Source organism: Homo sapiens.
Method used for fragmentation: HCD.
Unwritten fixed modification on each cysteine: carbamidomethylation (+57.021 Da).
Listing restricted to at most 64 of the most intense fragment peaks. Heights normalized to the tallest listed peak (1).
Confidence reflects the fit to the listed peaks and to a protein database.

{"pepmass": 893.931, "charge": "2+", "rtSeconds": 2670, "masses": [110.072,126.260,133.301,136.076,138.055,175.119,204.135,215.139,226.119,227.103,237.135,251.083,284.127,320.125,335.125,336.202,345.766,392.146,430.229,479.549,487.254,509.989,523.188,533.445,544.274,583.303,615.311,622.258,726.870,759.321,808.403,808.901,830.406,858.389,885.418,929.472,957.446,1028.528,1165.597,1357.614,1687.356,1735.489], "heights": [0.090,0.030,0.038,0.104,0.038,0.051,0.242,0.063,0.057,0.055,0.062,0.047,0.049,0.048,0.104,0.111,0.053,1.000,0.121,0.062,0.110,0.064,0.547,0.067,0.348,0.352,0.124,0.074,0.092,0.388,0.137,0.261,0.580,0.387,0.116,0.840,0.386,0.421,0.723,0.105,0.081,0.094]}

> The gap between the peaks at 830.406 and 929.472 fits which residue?
Gap of 99.066 observed, consistent with residue mass 99.068 for valine (V).

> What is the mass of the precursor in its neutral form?
Result 1785.847 Da; calc: (m/z − 1.00728) × 2.

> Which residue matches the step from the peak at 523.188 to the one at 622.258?
The peaks are 99.070 apart, matching valine (V) with residue mass 99.068.

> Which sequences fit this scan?
(ac)-EYGMVHVVSQAGGPEGK (99%)

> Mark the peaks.
110.072 immonium H | 136.076 immonium Y | 204.135 y2 | 227.103 internal PE | 237.135 internal VH | 284.127 internal GPE | 335.125 b2 | 336.202 internal VHV | 392.146 b3 | 430.229 y4 | 487.254 y5 | 523.188 b4 | 544.274 y6 | 583.303 y12^2 | 615.311 y7 | 622.258 b5 | 726.870 y15^2 | 759.321 b6 | 808.403 y16^2 | 808.901 y16^2 13C | 830.406 y9 | 858.389 b7 | 885.418 precursor-NH3^2 | 929.472 y10 | 957.446 b8 | 1028.528 y11 | 1165.597 y12 | 1357.614 b13

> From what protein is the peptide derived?
Signal peptide peptidase-like 2B (SPPL2B, Q8TCT7), residues 26 to 42.

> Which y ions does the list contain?
y2, y4, y5, y6, y7, y9, y10, y11, y12, y15 and y16.

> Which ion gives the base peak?
m/z 392.146 is assigned as b3, that is, the first 3 residues (EYG), charge 1+.

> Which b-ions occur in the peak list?
b2, b3, b4, b5, b6, b7, b8 and b13.